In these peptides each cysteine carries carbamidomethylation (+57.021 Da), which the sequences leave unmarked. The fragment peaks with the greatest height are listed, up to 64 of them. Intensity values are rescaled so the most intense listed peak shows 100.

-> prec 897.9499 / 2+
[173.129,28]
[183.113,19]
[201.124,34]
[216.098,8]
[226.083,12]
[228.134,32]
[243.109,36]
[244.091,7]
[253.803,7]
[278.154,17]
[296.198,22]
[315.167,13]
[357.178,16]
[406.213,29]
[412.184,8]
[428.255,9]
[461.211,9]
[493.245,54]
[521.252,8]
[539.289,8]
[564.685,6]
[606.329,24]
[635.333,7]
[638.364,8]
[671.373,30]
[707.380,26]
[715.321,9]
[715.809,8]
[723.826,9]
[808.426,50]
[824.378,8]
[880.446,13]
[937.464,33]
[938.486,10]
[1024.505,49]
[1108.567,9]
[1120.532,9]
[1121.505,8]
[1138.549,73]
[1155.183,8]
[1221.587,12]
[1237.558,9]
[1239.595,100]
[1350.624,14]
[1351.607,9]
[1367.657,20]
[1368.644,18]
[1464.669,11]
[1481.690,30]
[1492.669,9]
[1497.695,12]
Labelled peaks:
y2 +MK: 278.154
y4 +GA: 406.213
y5 +S: 493.245
y6 +L: 606.329
y7 +T: 707.380
y8 +T: 808.426
y9 +E: 937.464
y10 +S: 1024.505
y11 +N: 1138.549
y12 +T: 1239.595
y13 +Q: 1367.657
y14 +N: 1481.690
b2 +LS: 201.124
b4 +LN: 428.255
y11-H2O: 1120.532
y11-NH3: 1121.505
y12-H2O: 1221.587
y13-NH3: 1350.624
y14-NH3: 1464.669
b2-H2O: 183.113
b3-H2O: 296.198
b5-NH3: 539.289
a2: 173.129
TN internal: 216.098
LN internal: 228.134
NQ internal: 243.109
SLN internal: 315.167
Best hit: LSLNQTNSETTLSGAMK
ID confidence: confident, 99%
Mods: none
Formula: C73H127N21O29S
Theoretical neutral mass: 1793.8829 Da
Mass error: +1.3 ppm
Share of listed intensity explained: 75%
Bonds covered: 13 of 16
Precursor neutral mass: 1793.885 Da
Order not shown by the fragments: L1-S2, G14-A15, M16-K17

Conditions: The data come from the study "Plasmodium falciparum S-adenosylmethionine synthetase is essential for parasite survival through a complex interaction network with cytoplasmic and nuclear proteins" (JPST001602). Experimental condition: organism: Plasmodium falciparum; strain: NF54; extract: streptavidin pull-down of biotinylated proteins; method: nanoLC-MS/MS Orbitrap Exploris 480 DDA positive mode. Digested with trypsin. Fragmentation method: HCD.